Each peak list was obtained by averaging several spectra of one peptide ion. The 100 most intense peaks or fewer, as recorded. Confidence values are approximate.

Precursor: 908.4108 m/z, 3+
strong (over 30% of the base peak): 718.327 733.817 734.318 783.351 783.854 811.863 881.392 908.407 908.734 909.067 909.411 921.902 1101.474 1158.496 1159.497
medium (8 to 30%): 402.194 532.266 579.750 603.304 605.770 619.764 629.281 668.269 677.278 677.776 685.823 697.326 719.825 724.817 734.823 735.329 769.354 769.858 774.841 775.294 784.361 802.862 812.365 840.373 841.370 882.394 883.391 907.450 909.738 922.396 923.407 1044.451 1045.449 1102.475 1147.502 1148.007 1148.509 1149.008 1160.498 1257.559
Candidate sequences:
1) GDSGLSDGAQHNVDLVGGYYDAGDNVK: very likely, 90%
Formula: C114H171N33O45 | Monoisotopic mass: 2722.2107 Da | Bond coverage: 11 of 26
Assigned peaks: [(532.266, "y5"), (579.750, "y11^2"), (603.304, "y6"), (619.764, "b13^2"), (629.281, "y12^2"), (668.269, "b14-H2O^2"), (677.278, "b14^2"), (677.776, "b14^2+i"), (685.823, "y13^2"), (718.327, "y7"), (724.817, "b15-H2O^2"), (733.817, "b15^2"), (734.318, "b15^2+i"), (734.823, "b15^2+2i"), (735.329, "b15^2+3i"), (774.841, "b16-NH3^2"), (783.351, "b16^2"), (783.854, "b16^2+i"), (784.361, "b16^2+2i"), (802.862, "b17-H2O^2"), (811.863, "b17^2"), (812.365, "b17^2+i"), (840.373, "b18^2"), (881.392, "y8"), (882.394, "y8+i"), (883.391, "y8+2i"), (908.407, "p^3"), (908.734, "p^3+i"), (909.067, "p^3+2i"), (909.411, "p^3+3i"), (921.902, "b19^2"), (922.396, "b19^2+i"), (1044.451, "y9"), (1045.449, "y9+i"), (1101.474, "y10"), (1102.475, "y10+i"), (1147.502, "y22^2"), (1148.007, "y22^2+i"), (1148.509, "y22^2+2i"), (1149.008, "y22^2+3i"), (1158.496, "y11"), (1159.497, "y11+i"), (1160.498, "y11+2i"), (1257.559, "y12")]

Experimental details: In terms of species, the sample is from Zea mays. How were the ions fragmented? By CID.